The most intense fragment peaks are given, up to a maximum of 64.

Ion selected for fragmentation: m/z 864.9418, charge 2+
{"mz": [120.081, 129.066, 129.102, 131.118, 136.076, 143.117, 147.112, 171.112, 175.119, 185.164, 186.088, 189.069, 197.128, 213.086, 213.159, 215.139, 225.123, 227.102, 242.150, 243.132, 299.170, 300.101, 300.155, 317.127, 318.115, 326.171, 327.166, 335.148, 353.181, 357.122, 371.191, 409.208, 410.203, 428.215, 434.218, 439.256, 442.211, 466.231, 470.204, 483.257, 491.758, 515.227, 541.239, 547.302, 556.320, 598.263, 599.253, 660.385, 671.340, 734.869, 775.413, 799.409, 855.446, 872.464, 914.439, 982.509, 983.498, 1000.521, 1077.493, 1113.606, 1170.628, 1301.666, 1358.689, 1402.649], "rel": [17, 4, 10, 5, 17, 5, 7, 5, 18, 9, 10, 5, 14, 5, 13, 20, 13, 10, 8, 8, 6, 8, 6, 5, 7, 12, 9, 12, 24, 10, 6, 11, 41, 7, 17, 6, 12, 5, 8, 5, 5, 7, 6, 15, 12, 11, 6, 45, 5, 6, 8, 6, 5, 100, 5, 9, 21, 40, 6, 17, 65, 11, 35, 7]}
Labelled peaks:
175.12,y1
335.15,y2
434.22,y3
547.30,y4
660.39,y5
775.41,y6
872.46,y7
1000.52,y8
1113.61,y9
1170.63,y10
1301.67,y11
1358.69,y12
243.13,b2
371.19,b3
428.22,b4
982.51,y8-H2O
983.50,y8-NH3
491.76,y8-H2O^2
671.34,y12-NH3^2
734.87,y13-H2O^2
225.12,b2-H2O
353.18,b3-H2O
410.20,b4-H2O
541.24,b5-H2O
598.26,b6-H2O
599.25,b6-NH3
215.14,a2
143.12,internal-GI-CO
171.11,internal-GI
185.16,internal-IV-CO
186.09,internal-QG
189.07,internal-GM
213.09,internal-PD
213.16,internal-IV
242.15,internal-LQ
299.17,internal-LQG
317.13,internal-QGM
326.17,internal-PDI
439.26,internal-PDII
Top candidate: ELQGMGIQPDIIVC[+57.0215]R
Chance of being right: 99%
Theoretical neutral mass: 1727.8699 Da | Precursor mass error: -0.5 ppm | Explained intensity: 76% | Bond coverage: 13 of 14

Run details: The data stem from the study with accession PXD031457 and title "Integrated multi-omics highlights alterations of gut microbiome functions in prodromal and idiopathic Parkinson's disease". Digestion: trypsin. The measurements were made on Q Exactive HF.